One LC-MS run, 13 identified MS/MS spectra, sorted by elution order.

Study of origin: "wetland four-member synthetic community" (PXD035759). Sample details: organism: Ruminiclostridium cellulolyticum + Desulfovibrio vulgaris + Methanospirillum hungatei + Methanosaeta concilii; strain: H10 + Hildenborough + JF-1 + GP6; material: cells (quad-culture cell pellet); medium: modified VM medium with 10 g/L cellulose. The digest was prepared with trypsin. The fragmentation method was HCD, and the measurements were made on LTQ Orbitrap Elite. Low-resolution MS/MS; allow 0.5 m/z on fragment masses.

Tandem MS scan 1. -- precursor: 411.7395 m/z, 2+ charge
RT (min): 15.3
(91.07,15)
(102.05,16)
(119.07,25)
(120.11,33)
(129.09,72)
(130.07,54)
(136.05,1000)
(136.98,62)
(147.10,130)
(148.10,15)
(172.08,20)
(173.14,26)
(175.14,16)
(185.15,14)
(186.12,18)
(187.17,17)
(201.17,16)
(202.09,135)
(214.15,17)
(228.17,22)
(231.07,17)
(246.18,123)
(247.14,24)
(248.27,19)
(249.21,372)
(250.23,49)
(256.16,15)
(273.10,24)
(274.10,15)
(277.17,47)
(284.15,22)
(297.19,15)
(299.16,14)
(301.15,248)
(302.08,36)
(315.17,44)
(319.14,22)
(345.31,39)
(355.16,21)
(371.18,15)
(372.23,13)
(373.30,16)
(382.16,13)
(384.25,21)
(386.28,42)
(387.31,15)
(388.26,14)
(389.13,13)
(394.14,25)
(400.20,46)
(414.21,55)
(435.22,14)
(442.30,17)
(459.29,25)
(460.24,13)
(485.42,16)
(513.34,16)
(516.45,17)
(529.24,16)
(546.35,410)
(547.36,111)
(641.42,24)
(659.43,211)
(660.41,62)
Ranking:
- YLSNVVK | 99%
Formula: C38H63N9O11 | Precursor error: -0.3 ppm | Share of listed intensity explained: 40%
What each peak is: y5 546.35 | a2 249.21 | y6 659.43 | y1 147.10 | y2 246.18 | y5 iso1 547.36 | y1-H2O 129.09 | y6 iso1 660.41 | b2 277.17 | y3 345.31 | y4 459.29 | y6-H2O 641.42 | y2-H2O 228.17

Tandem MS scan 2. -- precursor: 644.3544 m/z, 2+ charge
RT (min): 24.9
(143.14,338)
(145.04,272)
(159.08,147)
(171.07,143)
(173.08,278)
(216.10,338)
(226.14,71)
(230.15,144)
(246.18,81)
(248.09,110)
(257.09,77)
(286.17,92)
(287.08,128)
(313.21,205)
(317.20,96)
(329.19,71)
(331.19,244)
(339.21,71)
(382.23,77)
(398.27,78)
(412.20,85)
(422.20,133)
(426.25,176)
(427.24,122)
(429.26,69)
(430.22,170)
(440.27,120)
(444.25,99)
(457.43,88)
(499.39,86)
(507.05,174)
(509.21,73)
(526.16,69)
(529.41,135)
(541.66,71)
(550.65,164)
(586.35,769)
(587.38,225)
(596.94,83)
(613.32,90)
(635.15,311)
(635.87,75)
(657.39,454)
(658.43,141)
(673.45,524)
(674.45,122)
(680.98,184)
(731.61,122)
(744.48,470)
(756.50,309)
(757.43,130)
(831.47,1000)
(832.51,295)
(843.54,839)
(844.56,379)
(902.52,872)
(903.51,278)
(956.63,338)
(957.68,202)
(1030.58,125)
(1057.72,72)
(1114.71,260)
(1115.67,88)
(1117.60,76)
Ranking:
- GLSQASASGVLAAR | 99%
Formula: C53H94N18O19 | Precursor error: -0.0 ppm | Share of listed intensity explained: 47%
What each peak is: y9 831.47 | y10 902.52 | y6 586.35 | y7 673.45 | y8 744.48 | a2 143.14 | prec-H2O²⁺ 635.15 | y9 iso1 832.51 | y10 iso1 903.51 | y6 iso1 587.38 | y4 430.22 | a3 230.15 | b2 171.07 | y5 529.41 | y11 1030.58 | y7 iso1 674.45 | b5-NH3 440.27 | y3 317.20 | y4-H2O 412.20 | y2 246.18 | y12 1117.60 | b6-H2O 526.16 | a5 429.26

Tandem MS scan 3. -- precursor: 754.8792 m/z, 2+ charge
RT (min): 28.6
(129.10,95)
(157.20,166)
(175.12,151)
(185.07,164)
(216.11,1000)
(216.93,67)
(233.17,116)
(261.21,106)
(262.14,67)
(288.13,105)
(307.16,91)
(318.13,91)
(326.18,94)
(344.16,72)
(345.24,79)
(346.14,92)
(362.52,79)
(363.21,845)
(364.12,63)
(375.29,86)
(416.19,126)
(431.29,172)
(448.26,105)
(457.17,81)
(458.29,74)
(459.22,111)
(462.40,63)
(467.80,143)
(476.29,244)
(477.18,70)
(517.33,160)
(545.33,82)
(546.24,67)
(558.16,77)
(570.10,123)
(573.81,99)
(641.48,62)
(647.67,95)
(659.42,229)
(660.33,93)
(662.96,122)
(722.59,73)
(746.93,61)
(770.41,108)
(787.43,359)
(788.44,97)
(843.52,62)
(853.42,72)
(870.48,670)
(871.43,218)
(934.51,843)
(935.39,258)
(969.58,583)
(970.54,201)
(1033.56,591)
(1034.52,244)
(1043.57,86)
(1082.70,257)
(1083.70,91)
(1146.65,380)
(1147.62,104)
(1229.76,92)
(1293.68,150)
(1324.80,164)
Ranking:
- TNFLVM(ox)QNEQIR | 99%
Formula: C64H105N19O21S | Precursor error: -1.0 ppm | Share of listed intensity explained: 62%
What each peak is: b2 216.11 | b3 363.21 | y7 934.51 | y8 1033.56 | y9 1146.65 | y6 787.43 | y7 iso1 935.39 | b4 476.29 | y8 iso1 1034.52 | y5 659.42 | y1-H2O 157.20 | y8²⁺ 517.33 | y1 175.12 | y10 1293.68 | y7²⁺ 467.80 | y3 416.19 | b4-NH3 459.22 | y6-NH3 770.41 | y2 288.13 | a4 448.26 | y9 iso1 1147.62 | y9²⁺ 573.81 | y6 iso1 788.44 | y10²⁺ 647.67 | y5 iso1 660.33 | b3-NH3 346.14 | y4 545.33 | b3-H2O 345.24 | b6 722.59 | b4 iso1 477.18 | b3 iso1 364.12 | y5-H2O 641.48

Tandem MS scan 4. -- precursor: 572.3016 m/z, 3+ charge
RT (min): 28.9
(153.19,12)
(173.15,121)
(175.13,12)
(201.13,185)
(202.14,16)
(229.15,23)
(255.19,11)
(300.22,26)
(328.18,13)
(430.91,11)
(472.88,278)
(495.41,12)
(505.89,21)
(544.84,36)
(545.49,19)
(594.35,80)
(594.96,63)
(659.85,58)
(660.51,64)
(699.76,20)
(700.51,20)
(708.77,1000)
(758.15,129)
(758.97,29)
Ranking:
- SLVPMVVEQTNRGER | 99%
Formula: C71H123N23O24S | Precursor error: -0.1 ppm | Share of listed intensity explained: 86%
What each peak is: y12²⁺ 708.77 | y12³⁺ 472.88 | b2 201.13 | y13²⁺ 758.15 | a2 173.15 | y10²⁺ 594.35 | y11²⁺ 659.85 | y9²⁺ 544.84 | b3 300.22 | y13³⁺ 505.89

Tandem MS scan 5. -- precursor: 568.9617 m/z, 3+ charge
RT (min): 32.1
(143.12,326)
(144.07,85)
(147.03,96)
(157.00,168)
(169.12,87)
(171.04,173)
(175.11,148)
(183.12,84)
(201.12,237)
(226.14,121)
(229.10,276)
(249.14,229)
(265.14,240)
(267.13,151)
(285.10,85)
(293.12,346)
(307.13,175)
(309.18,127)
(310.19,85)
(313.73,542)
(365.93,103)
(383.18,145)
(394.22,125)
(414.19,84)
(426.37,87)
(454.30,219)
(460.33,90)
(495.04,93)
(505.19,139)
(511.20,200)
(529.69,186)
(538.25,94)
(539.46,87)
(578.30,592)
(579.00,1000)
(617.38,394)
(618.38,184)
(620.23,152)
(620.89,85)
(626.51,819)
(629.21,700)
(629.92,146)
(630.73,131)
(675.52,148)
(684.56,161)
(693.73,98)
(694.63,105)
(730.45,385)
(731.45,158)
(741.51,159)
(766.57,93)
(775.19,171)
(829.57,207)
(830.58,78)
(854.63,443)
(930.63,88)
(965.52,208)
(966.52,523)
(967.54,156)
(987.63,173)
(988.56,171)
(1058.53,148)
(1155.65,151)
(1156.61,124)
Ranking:
- GVYETPAGTVLYAAHR | 99%
Formula: C77H117N21O23 | Precursor error: +0.1 ppm | Share of listed intensity explained: 38%
What each peak is: b12²⁺ 626.51 | y12²⁺ 629.21 | y11²⁺ 578.30 | y5 617.38 | y6 730.45 | y4 454.30 | y7 829.57 | y5 iso1 618.38 | y9 987.63 | y14²⁺ 775.19 | y6 iso1 731.45 | y11 1155.65 | y1 175.11 | y10 1058.53 | y3 383.18 | y5²⁺ 309.18 | y11 iso1 1156.61 | y6²⁺ 365.93 | y13²⁺ 693.73 | y8 930.63 | y7 iso1 830.58

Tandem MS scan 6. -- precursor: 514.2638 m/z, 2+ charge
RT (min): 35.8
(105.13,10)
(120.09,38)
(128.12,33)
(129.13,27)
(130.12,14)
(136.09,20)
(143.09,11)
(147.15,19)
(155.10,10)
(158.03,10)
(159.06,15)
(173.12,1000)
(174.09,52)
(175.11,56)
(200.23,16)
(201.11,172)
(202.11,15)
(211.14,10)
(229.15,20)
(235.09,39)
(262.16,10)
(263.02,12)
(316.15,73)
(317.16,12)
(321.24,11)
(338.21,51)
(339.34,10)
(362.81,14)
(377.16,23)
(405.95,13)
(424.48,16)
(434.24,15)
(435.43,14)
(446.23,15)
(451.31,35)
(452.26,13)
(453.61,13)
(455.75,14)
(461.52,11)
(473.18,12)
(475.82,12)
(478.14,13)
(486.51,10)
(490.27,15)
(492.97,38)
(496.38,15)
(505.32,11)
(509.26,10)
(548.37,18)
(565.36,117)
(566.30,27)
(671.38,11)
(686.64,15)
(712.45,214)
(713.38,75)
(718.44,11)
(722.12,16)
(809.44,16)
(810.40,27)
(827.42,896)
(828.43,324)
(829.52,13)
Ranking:
- SIDFNLYR | 99%
Formula: C47H70N12O14 | Precursor error: -0.4 ppm | Share of listed intensity explained: 80%
What each peak is: a2 173.12 | y6 827.42 | y6 iso1 828.43 | y5 712.45 | b2 201.11 | y4 565.36 | y5 iso1 713.38 | b3 316.15 | y1 175.11 | y2 338.21 | imm F 120.09 | y3 451.31 | y4 iso1 566.30 | y6-NH3 810.40 | y3 iso1 452.26

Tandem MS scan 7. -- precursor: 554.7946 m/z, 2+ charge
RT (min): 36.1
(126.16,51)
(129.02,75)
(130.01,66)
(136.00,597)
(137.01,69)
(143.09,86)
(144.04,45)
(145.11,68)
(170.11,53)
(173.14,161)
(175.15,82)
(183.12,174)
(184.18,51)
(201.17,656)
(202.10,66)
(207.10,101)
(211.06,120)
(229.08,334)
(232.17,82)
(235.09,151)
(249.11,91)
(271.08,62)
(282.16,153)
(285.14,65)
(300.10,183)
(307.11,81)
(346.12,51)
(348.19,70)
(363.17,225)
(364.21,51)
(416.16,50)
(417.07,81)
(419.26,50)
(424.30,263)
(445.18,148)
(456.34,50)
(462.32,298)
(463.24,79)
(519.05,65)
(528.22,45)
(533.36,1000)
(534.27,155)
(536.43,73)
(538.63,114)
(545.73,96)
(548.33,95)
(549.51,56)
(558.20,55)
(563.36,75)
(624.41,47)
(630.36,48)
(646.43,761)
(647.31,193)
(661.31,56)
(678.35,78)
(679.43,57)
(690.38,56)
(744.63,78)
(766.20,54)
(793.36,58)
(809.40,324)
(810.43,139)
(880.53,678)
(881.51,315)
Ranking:
- EVAYLAVMGR | 99%
Formula: C49H81N13O14S | Precursor error: -0.0 ppm | Share of listed intensity explained: 67%
What each peak is: y5 533.36 | y6 646.43 | y8 880.53 | a2 201.17 | imm Y 136.00 | b2 229.08 | y7 809.40 | y8 iso1 881.51 | y4 462.32 | y3 363.17 | b3 300.10 | y5 iso1 534.27 | b3-H2O 282.16 | b4-H2O or y4-NH3 445.18 | y7 iso1 810.43 | b2-H2O 211.06 | prec-H2O²⁺ 545.73 | a5 548.33 | y1 175.15 | y2 232.17 | b4 463.24 | b5-H2O 558.20 | y3 iso1 364.21 | y3-NH3 346.12

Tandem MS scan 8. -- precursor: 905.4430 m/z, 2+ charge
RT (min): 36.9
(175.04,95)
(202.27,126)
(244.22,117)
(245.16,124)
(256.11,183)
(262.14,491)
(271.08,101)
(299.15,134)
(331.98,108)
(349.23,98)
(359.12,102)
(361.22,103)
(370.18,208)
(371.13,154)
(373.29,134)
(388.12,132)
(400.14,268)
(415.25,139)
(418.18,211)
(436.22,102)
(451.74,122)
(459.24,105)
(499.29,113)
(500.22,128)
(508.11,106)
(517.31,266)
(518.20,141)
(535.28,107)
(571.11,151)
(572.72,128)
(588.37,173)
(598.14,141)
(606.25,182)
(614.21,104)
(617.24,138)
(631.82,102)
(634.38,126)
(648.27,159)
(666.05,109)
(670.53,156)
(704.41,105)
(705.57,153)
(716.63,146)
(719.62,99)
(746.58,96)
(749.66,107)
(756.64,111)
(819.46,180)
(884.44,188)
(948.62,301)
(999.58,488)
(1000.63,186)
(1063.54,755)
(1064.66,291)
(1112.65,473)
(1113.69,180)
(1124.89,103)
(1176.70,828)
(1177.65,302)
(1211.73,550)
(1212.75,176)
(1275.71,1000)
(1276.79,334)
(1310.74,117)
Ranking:
- FNSSVVIDENVM(ox)NAVR | 99%
Formula: C76H124N22O27S | Precursor error: -0.7 ppm | Share of listed intensity explained: 47%
What each peak is: y11 1275.71 | y10 1176.70 | y9 1063.54 | b2 262.14 | y11 iso1 1276.79 | y10 iso1 1177.65 | y8 948.62 | y9 iso1 1064.66 | b5-H2O 517.31 | b4-H2O 418.18 | y5 606.25 | y7 819.46 | y5-H2O 588.37 | b6 634.38 | b2-NH3 245.16 | b2-H2O 244.22 | b5 535.28 | y4 459.24 | b4 436.22 | b3 349.23 | y1 175.04

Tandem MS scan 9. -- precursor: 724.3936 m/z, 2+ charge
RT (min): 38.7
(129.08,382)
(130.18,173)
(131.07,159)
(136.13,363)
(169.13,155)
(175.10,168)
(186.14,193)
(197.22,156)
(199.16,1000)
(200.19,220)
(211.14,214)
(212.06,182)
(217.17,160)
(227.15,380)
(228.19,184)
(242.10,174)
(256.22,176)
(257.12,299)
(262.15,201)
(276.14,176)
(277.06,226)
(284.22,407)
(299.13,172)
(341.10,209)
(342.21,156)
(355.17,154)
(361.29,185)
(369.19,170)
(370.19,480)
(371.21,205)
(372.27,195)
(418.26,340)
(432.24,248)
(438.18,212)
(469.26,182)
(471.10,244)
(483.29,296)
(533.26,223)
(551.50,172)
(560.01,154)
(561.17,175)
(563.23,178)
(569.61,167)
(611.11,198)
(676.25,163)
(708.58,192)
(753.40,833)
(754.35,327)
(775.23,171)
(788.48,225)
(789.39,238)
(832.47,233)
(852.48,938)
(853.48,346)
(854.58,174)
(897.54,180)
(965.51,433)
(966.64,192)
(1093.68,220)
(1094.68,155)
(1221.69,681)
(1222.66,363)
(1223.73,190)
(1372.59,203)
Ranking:
- LLGAQIVGYDGVDK | 99%
Formula: C65H106N16O21 | Precursor error: +0.6 ppm | Share of listed intensity explained: 52%
What each peak is: a2 199.16 | y8 852.48 | y7 753.40 | y12 1221.69 | y9 965.51 | b3 284.22 | y1-H2O 129.08 | b2 227.15 | imm Y 136.13 | y12 iso1 1222.66 | y8 iso1 853.48 | y4 418.26 | y7 iso1 754.35 | b5 483.29 | y5 533.26 | y10 1093.68 | y2 262.15 | y9 iso1 966.64 | y3 361.29 | b9-H2O 897.54 | a3 256.22 | y10 iso1 1094.68 | b4 355.17

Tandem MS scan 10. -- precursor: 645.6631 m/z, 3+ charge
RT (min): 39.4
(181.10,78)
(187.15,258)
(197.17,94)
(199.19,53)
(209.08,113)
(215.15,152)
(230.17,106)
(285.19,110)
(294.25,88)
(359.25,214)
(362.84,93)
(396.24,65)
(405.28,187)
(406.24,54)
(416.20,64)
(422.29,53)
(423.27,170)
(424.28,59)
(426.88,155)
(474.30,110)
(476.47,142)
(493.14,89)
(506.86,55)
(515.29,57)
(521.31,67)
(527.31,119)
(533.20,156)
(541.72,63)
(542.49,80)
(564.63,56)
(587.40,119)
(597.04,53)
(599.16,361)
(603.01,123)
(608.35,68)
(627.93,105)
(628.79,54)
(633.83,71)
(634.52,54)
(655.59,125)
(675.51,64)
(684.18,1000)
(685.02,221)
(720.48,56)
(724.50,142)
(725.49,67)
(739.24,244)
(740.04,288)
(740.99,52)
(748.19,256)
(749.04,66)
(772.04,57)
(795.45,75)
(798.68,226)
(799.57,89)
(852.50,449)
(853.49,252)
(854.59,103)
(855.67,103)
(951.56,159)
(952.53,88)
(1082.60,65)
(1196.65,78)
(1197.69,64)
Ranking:
- EPLTQGINMVGAHIDSPR | 99%
Formula: C82H135N25O27S | Precursor error: -0.3 ppm | Share of listed intensity explained: 56%
What each peak is: y13²⁺ 684.18 | y8 852.50 | y11²⁺ 599.16 | y14²⁺ 748.19 | y15²⁺ 798.68 | y3 359.25 | b4-H2O 423.27 | y9 951.56 | y8²⁺ 426.88 | y6 724.50 | y9²⁺ 476.47 | y12²⁺ 655.59 | y17³⁺ 603.01 | y5 587.40 | b2-H2O 209.08 | y4 474.30 | y6²⁺ 362.84 | b9²⁺ or y14-H2O³⁺ 493.14 | y5²⁺ 294.25 | y9 iso1 952.53 | b10²⁺ 542.49 | y11 1196.65 | y7 795.45 | b6-H2O 608.35 | y6 iso1 725.49 | y10 1082.60 | y11 iso1 1197.69 | b4-H2O iso1 424.28 | a2 199.19

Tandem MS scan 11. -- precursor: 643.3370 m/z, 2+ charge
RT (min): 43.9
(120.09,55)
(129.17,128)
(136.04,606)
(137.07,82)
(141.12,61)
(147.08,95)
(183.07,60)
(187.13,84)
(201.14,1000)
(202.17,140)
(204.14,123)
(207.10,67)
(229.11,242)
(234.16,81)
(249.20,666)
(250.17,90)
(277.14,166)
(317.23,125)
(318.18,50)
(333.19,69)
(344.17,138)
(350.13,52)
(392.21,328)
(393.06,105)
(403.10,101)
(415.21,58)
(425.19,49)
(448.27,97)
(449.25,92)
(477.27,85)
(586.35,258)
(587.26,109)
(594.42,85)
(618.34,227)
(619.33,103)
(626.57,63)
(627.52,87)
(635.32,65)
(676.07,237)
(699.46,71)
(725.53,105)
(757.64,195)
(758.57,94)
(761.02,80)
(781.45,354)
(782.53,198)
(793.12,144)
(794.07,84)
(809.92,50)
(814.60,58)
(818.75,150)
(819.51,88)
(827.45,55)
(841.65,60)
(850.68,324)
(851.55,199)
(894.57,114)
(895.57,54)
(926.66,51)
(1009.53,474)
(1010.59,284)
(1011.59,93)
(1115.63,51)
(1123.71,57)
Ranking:
- YLDIYGIDVSK | 99%
Formula: C60H92N12O19 | Precursor error: -0.6 ppm | Share of listed intensity explained: 37%
What each peak is: a2 249.20 | y9 1009.53 | y7 781.45 | b3 392.21 | y9 iso1 1010.59 | y6 618.34 | y7 iso1 782.53 | b2 277.14 | y1-H2O 129.17 | y8 894.57 | b3 iso1 393.06 | y6 iso1 619.33 | y4 448.27 | y1 147.08 | a4 477.27 | y2 234.16 | y3 333.19 | y8 iso1 895.57

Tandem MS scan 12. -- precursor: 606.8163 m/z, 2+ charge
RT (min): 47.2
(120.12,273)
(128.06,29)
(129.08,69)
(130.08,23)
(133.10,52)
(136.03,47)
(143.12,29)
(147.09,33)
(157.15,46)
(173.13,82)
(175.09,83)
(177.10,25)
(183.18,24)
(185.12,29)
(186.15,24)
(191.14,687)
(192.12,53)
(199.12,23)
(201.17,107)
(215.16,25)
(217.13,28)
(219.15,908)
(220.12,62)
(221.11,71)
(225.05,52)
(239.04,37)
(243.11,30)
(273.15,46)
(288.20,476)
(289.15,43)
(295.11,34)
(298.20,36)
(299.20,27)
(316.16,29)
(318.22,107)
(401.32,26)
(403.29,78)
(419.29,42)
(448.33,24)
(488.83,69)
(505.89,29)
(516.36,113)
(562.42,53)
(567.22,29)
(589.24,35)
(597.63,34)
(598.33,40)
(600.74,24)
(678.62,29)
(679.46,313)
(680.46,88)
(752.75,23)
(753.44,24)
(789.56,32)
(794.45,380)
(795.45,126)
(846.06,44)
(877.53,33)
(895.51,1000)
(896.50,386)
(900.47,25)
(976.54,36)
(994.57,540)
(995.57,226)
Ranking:
- AFVTDYLDIR | 99%
Formula: C56H85N13O17 | Precursor error: -0.5 ppm | Share of listed intensity explained: 80%
What each peak is: y7 895.51 | b2 219.15 | a2 191.14 | y8 994.57 | y2 288.20 | y7 iso1 896.50 | y6 794.45 | y5 679.46 | imm F 120.12 | y8 iso1 995.57 | y6 iso1 795.45 | y4 516.36 | b3 318.22 | b2-H2O 201.17 | y5 iso1 680.46 | y1 175.09 | y3 403.29 | imm Y 136.03 | y1-H2O 157.15 | b4 419.29 | y8-H2O 976.54 | y7-H2O 877.53 | b4-H2O 401.32 | y7²⁺ 448.33

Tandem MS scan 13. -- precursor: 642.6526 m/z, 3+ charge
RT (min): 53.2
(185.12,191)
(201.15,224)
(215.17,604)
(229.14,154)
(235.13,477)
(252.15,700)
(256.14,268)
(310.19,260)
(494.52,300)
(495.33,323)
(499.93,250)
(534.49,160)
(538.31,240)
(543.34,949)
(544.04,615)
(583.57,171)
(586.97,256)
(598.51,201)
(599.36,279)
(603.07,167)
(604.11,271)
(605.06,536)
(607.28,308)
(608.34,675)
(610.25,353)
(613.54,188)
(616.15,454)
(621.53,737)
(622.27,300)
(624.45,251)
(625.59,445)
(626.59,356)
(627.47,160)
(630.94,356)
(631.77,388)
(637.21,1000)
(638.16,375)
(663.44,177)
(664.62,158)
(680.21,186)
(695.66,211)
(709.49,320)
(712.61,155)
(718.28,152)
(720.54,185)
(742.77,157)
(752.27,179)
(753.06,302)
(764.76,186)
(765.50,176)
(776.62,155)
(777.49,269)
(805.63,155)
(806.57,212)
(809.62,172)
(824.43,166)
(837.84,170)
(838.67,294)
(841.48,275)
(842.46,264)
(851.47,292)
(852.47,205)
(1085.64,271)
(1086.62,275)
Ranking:
- NHM(ox)SLLEPHELDALYK | 99%
Formula: C85H132N22O27S | Precursor error: +0.3 ppm | Share of listed intensity explained: 26%
What each peak is: y9²⁺ 543.34 | b2 252.15 | y15³⁺ 605.06 | y4 494.52 | y7 851.47 | b5 599.36 | b7 841.48 | y9 1085.64 | y2 310.19 | b9²⁺ 538.31 | y7 iso1 852.47 | y13²⁺ 764.76 | b13²⁺ 752.27 | y14²⁺ 837.84 | b10²⁺ 603.07 | b7-NH3 824.43